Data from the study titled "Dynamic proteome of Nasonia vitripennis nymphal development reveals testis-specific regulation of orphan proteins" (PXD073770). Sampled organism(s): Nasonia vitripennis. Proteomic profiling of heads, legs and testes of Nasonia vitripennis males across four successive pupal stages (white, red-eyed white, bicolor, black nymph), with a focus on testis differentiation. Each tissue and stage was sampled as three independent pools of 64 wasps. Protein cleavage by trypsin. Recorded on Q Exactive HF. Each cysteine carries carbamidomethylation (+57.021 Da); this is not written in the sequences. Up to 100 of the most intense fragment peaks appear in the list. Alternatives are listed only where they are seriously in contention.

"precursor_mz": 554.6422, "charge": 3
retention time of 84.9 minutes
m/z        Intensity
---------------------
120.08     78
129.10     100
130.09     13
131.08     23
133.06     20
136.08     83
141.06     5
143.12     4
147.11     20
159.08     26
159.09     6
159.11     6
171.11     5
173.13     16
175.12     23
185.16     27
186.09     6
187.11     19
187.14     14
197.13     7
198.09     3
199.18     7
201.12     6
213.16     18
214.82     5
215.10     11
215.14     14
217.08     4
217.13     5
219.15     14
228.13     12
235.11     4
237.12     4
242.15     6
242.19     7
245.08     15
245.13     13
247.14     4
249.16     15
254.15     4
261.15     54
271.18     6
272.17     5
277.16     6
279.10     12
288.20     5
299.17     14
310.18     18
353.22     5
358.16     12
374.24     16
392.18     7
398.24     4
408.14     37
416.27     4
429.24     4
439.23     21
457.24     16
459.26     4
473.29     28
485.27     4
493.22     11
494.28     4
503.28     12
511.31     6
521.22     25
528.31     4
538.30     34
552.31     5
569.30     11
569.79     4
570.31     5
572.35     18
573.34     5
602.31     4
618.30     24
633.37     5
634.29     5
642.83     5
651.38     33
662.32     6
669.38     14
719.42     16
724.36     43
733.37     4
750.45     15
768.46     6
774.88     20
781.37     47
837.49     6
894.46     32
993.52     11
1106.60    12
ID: GTGGALVLVLYDEIKN
Confidence in the match: 99%
Chemical formula: C75H124N18O24; Monoisotopic mass: 1660.9036 Da; Error: +0.7 ppm; Bond coverage: 11 of 15; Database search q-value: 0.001; Protein: ADP/ATP translocase (100117058, A0A7M7LMK5); Position in protein: 283-298; Organism: Nasonia vitripennis; Measured neutral mass: 1660.905 Da; Cleavage: one end was not made by the enzyme; Order taken from the database: G1-T2, G3-L6
Peak labels: 131.08 is y(2)++, 133.06 is y(1), 136.08 is imm Y, 141.06 is b(2)-H2O, 159.08 is b(2), 186.09 is internal-GGA, 198.09 is b(3)-H2O, 242.15 is internal-GAL, 261.15 is y(2), 299.17 is internal-GGAL, 358.16 is internal-DEI, 374.24 is y(3), 392.18 is internal-LYD, 408.14 is internal-YDE, 429.24 is a(6), 439.23 is b(6)-H2O, 457.24 is b(6), 485.27 is y(4)-H2O, 503.28 is y(4), 521.22 is internal-LYDE, 538.30 is b(7)-H2O, 618.30 is y(5), 651.38 is b(8)-H2O, 669.38 is b(8), 750.45 is b(9)-H2O, 768.46 is b(9), 781.37 is y(6), 894.46 is y(7), 993.52 is y(8), 1106.60 is y(9)